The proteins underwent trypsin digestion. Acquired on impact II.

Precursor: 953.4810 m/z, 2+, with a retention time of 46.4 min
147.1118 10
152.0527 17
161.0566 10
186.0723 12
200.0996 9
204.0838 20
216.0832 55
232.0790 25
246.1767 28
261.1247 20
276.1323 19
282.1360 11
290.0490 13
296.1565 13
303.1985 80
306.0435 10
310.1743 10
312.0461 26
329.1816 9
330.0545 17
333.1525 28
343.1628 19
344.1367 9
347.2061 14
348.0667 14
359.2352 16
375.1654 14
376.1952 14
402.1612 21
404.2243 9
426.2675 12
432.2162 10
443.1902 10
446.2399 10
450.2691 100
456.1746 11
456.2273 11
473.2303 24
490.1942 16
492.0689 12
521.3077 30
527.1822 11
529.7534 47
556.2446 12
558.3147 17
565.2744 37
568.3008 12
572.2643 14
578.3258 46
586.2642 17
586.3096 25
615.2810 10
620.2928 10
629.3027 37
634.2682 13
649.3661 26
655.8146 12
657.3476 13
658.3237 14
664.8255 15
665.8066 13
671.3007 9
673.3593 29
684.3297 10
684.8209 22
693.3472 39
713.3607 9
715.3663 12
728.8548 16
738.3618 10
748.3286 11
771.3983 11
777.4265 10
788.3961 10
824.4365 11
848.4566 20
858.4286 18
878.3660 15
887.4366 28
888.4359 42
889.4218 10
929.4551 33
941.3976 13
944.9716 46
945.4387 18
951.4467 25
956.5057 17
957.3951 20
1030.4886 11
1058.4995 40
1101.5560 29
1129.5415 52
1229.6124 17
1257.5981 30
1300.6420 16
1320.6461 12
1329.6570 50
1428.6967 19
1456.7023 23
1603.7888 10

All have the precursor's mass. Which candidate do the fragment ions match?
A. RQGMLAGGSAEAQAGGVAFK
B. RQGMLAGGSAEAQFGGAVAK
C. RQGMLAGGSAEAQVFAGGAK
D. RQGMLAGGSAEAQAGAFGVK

RQGMLAGGSAEAQAGAFGVK, listed as D. Count of matched b and y ions: 21 for A, 18 for B, 18 for C and 27 for D.

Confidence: confident
Fragment ions:
147.1118: y1
246.1767: y2
276.1323: int GAF
303.1985: y3
333.1525: int GAFG
450.2691: y4
456.2273: b10-18^2
473.2303: b4
521.3077: y5
529.7534: b11^2
558.3147: a5
565.2744: b12^2
568.3008: y12^2
578.3258: y6
586.3096: b5
620.2928: b13-18^2
629.3027: b13^2
649.3661: y7
655.8146: b14-18^2
657.3476: b6
664.8255: b14^2
684.3297: b15-18^2
684.8209: b15-17^2
728.8548: b16^2
771.3983: b8
777.4265: y8
848.4566: y9
858.4286: b9
929.4551: b10
944.9716: precursor-17^2
1058.4995: b11
1129.5415: b12
1257.5981: b13
1320.6461: y15
1428.6967: a16
1456.7023: b16
1603.7888: b17